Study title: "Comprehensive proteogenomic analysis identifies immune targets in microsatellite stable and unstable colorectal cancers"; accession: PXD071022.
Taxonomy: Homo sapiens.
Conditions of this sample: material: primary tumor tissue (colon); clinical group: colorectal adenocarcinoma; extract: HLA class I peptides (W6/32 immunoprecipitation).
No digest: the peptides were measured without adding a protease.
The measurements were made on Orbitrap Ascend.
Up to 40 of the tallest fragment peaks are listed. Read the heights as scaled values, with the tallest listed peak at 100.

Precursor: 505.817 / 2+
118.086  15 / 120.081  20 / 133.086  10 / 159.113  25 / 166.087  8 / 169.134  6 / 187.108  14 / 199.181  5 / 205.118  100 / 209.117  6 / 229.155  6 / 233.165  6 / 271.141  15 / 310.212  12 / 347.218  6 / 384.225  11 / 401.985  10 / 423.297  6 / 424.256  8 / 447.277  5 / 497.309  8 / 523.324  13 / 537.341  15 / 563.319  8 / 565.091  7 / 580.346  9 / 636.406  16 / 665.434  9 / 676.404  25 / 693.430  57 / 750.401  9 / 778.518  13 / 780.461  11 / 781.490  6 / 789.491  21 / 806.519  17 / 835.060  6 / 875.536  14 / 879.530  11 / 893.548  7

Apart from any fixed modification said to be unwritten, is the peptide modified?
Negative.

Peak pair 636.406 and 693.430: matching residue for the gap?
The gap is 57.024, which matches glycine (G), residue mass 57.021.

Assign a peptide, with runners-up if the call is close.
  LPVINVGISV (high, 98%)

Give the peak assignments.
mz,ion
118.086,y1
205.118,y2
310.212,b3
423.297,b4
537.341,b5
636.406,b6
693.430,b7
806.519,b8
893.548,b9
187.108,y2-H2O
879.530,y9-H2O
676.404,b7-NH3
789.491,b8-NH3
875.536,b9-H2O
665.434,a7
778.518,a8
271.141,int. NVG
384.225,int. INVG
424.256,int. PVIN
523.324,int. PVINV
580.346,int. PVINVG